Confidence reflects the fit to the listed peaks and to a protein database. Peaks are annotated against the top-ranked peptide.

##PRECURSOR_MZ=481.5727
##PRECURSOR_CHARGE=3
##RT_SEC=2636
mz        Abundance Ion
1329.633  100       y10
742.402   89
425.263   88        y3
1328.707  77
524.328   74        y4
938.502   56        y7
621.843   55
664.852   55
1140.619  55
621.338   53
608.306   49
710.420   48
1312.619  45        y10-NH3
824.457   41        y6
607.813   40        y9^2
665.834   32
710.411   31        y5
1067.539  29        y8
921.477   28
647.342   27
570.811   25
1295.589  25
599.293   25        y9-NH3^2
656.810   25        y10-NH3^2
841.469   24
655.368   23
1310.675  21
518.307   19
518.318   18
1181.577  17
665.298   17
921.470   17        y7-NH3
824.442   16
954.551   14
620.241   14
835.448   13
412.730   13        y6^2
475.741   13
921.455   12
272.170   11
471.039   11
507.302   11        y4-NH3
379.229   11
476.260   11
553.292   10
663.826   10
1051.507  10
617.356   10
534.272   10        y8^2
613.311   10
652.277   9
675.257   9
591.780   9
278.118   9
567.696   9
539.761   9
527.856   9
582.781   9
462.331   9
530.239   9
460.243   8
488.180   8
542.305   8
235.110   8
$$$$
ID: IDFENNWVHLR
Estimated probability: 90%
Modified residues: none
Monoisotopic mass: 1441.7102 Da
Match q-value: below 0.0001
Protein match: Phosphoglucosamine mutase (glmM, A0A3M7TDI4)
Species: Chryseobacterium nematophagum
Neutral mass: 1441.696 Da
Order not fixed by the main ion series: H9-R11
Probably mixed in: LSTGELVSHFVPR/3 at m/z 481.26, with y2 272.17, y4 518.31, y5 655.37, y6 742.40, y7 841.47, y8 954.55, y10 1140.62

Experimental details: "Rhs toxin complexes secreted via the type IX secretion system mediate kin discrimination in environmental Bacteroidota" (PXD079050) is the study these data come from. Source species: Chryseobacterium nematophagum. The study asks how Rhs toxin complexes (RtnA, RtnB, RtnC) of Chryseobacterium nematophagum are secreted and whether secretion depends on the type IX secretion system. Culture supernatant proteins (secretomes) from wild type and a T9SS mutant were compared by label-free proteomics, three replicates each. Conditions of this sample: material: culture supernatant (secreted proteins); genotype: wild type; time: overnight culture; extract: TCA precipitation. Digestion: trypsin. These spectra were measured on timsTOF HT.